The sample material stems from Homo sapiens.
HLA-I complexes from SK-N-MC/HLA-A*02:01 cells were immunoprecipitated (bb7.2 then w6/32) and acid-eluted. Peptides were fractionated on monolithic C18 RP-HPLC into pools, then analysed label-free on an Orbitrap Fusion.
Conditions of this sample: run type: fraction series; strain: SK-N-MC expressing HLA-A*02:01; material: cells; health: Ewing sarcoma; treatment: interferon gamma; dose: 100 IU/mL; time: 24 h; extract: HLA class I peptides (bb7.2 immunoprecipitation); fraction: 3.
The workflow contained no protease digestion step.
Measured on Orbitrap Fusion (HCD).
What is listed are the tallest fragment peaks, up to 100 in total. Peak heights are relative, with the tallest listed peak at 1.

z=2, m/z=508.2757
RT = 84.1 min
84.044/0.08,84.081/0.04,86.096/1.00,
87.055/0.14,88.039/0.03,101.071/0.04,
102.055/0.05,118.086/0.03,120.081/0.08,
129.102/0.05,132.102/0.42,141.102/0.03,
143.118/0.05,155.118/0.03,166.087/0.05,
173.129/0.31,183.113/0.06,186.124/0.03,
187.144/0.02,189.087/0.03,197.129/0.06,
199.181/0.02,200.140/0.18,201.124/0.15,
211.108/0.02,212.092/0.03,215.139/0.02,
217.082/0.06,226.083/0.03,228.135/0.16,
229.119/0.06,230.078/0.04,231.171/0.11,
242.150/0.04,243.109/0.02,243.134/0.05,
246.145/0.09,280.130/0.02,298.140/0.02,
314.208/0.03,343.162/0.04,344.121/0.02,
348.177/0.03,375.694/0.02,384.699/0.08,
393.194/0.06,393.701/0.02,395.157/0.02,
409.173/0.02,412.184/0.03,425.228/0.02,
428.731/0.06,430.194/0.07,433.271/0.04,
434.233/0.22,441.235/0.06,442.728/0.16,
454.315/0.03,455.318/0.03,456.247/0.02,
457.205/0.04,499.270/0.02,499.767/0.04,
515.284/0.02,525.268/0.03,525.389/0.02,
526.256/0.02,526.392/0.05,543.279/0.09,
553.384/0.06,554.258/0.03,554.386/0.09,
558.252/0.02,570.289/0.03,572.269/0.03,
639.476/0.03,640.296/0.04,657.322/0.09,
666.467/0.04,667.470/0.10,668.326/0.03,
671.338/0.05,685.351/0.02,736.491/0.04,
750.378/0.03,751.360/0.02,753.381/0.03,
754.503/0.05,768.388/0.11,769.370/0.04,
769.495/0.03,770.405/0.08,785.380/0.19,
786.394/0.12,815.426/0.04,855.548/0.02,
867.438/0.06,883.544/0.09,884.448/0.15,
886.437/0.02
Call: NLSDIQNVL - 98%
PTMs: none
Molecular formula: C43H74N12O16
Error: +2.2 ppm
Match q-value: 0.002
Protein match: Zinc finger E-box-binding homeobox 1 (ZEB1, P37275)
Residues: 408-416
Neutral mass: 1014.537 Da
Peaks accounted for:
y1	132.10
y2	231.17
b2	228.14
b4	430.19
b5	543.28
b6	671.34
b7	785.38
b8	884.45
y4-NH3	456.25
y7-H2O	770.41
b2-NH3	211.11
b3-NH3	298.14
b4-H2O	412.18
b5-H2O	525.27
b5-NH3	526.26
a1	87.06
a2	200.14
a5	515.28
parent-H2O^2+	499.27
parent-NH3^2+	499.77
int LS-CO	173.13
int LS-H2O	183.11
int LS	201.12
int DI	229.12
int IQ	242.15
int QN	243.11
imm Q-NH3	84.04
imm L/I	86.10
imm D	88.04
imm Q	101.07
Apparently also in the isolation window: RLALVISEL (2+), giving y3 348.18, b4 454.32, b5 553.38, b6 666.47